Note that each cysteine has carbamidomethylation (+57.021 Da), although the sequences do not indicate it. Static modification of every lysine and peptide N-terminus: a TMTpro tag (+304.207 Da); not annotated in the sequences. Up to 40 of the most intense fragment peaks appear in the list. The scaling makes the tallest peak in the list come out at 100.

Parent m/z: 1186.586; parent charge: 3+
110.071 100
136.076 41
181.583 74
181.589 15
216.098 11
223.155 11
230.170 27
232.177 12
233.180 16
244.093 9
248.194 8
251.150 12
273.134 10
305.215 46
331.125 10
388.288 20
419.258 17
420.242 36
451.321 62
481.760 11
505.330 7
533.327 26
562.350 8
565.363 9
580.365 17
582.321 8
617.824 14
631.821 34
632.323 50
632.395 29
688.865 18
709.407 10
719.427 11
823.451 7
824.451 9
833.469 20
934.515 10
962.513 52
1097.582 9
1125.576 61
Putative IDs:
* DIVSNEYHILVNTDEEENNTTNEEK [confident]
Molecular formula: C138[13C]14H239N35[15N]4O58
Bond coverage: 12 of 24
From protein: Endoplasmic reticulum chaperone GRP170 (PF3D7_1344200, C0H5H0)
Protein's organism: Plasmodium falciparum
Precursor neutral mass: 3556.736 Da
Stretches of unproven order: I9-T21
What each peak is:
m/z 110.07: H immonium
m/z 451.32: y1
m/z 1125.58: b7
m/z 962.51: b6
m/z 632.32: b8 2+ iso1
m/z 305.22: cleaved tag
m/z 136.08: Y immonium
m/z 420.24: b1
m/z 631.82: b8 2+
m/z 632.40: b3
m/z 533.33: b2
m/z 833.47: b5
m/z 580.37: y2
m/z 251.15: int HI
m/z 719.43: b4
m/z 216.10: int NT
m/z 223.16: int HI-CO
m/z 331.13: int SNE
m/z 709.41: y3
m/z 934.52: a6
m/z 1097.58: a7
m/z 244.09: int NE
m/z 562.35: y2-H2O
m/z 823.45: y4
m/z 505.33: a2

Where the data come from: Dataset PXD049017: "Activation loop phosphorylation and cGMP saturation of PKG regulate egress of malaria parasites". Species sampled: Plasmodium falciparum 3D7. The sample: strain: 3D7; material: schizonts; treatment: compound 2 for 2 h then washout for 15 min; extract: phosphopeptides (SMOAC TiO2 and Fe-NTA), high pH reversed-phase fraction; tmt mix: PKG-GFP control, pkg T695A and pkg T695E lines (rapamycin treated), 3 biological x 2 technical replicates; fraction: 4. The protease used was trypsin. The fragmentation method was HCD, and the measurements were made on Orbitrap Eclipse.